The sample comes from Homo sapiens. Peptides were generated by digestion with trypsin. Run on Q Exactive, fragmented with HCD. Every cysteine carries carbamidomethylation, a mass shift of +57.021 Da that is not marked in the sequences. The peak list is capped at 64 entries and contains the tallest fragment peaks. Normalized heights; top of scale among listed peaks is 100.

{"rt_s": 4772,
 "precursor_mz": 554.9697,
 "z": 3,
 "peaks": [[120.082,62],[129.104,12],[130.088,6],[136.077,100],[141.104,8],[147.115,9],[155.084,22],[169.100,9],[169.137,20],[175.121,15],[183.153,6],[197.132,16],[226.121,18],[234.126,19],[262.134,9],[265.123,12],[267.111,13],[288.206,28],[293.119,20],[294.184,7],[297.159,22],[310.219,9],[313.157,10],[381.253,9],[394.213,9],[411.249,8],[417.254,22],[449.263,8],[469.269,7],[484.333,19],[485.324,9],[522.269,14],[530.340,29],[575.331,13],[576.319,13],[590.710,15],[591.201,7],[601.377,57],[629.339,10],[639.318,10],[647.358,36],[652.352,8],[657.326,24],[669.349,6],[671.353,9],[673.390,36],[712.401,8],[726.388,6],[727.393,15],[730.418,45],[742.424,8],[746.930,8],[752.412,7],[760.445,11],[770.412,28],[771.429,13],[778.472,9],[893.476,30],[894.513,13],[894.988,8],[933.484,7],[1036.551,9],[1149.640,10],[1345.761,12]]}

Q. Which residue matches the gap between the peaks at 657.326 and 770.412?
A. The distance between the peaks is 113.086, which fits the residue mass of leucine or isoleucine (L/I), 113.084.

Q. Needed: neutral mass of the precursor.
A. Mass (neutral) 1661.887 Da, computed as (m/z − 1.00728) × 3.

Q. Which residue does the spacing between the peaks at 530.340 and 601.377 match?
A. A difference of 71.037 is observed; it matches alanine (A), residue mass 71.037.

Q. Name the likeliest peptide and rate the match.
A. {"VPSGASTGIYEALELR": "99%"}

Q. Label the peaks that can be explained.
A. 136.08 Y immonium; 601.38 y5; 730.42 y6; 893.48 y7; 530.34 y4; 288.21 y2; 770.41 b9; 657.33 b8; 417.25 y3; 293.12 int. YE; 169.14 a2; 197.13 b2; 175.12 y1; 265.12 int. YE-28; 639.32 b8-18; 313.16 int. PSGA; 394.21 b5-18; 712.40 y6-18; 933.48 b10; 752.41 b9-18

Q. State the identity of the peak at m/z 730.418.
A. m/z 730.418 represents y6, namely the last 6 residues (EALELR), charge 1+.